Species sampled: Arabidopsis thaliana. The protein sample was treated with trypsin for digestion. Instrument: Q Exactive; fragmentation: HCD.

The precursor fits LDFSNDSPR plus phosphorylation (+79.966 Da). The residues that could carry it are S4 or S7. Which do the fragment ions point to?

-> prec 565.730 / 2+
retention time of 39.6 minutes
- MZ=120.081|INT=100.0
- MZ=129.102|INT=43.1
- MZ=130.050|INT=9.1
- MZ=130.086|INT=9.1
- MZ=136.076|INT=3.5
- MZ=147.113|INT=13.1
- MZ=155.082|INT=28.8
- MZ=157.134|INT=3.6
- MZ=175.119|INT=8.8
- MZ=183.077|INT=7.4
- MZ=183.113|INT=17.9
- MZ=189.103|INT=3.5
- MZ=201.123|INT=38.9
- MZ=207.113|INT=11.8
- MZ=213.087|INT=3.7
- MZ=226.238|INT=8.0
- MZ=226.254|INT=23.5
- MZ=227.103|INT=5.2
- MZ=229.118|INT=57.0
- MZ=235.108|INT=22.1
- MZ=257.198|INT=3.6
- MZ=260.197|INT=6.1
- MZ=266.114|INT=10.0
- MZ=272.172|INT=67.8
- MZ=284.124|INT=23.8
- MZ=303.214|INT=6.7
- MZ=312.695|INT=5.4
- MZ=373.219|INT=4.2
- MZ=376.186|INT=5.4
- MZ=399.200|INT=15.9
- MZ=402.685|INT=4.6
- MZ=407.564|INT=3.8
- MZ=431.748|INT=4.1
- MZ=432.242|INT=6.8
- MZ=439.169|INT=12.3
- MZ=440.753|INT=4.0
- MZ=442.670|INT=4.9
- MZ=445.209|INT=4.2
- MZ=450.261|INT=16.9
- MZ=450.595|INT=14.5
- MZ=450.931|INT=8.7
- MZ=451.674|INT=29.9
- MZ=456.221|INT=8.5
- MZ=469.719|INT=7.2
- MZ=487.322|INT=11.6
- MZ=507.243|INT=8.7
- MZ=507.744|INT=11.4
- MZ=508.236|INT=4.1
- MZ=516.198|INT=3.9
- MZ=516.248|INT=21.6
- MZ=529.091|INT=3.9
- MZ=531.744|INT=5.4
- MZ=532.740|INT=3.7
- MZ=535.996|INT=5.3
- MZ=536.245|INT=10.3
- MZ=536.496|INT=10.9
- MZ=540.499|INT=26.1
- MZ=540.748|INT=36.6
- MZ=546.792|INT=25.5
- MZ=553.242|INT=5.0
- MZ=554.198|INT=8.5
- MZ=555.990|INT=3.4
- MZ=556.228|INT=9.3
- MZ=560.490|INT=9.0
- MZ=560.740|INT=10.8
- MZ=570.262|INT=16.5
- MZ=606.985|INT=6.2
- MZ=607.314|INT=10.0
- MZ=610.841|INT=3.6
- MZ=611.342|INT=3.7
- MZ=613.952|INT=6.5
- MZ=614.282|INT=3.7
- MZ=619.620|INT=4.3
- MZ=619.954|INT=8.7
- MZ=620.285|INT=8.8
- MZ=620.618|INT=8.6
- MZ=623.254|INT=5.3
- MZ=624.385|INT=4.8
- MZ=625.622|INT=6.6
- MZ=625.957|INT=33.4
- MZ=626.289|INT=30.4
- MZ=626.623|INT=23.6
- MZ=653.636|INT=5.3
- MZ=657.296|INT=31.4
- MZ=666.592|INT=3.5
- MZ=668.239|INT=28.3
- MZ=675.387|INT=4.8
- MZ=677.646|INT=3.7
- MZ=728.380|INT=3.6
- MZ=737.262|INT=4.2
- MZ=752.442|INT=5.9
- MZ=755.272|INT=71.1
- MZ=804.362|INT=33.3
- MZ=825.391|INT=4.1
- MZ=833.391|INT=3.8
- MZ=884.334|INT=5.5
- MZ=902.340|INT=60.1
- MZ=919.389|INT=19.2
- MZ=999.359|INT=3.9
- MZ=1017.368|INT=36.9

Judged by y3 at 439.169, y4 at 554.198 and y5 at 668.239, the fit is to S7 and not to S4. Modified at S7: LDFSNDS(ph)PR.

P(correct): 0.99
Fragment ions: 120.081 = imm(F), 175.119 = y1, 201.123 = a2, 207.113 = int. FS-28, 229.118 = b2, 235.108 = int. FS, 272.172 = y2, 376.186 = b3, 402.685 = y7-98^2, 439.169 = y3, 442.670 = y7-18^2, 445.209 = b4-18, 451.674 = y7^2, 456.221 = y4-98, 554.198 = y4, 570.262 = y5-98, 657.296 = y6-98, 668.239 = y5, 737.262 = y6-18, 755.272 = y6, 804.362 = y7-98, 884.334 = y7-18, 902.340 = y7, 919.389 = y8-98, 999.359 = y8-18, 1017.368 = y8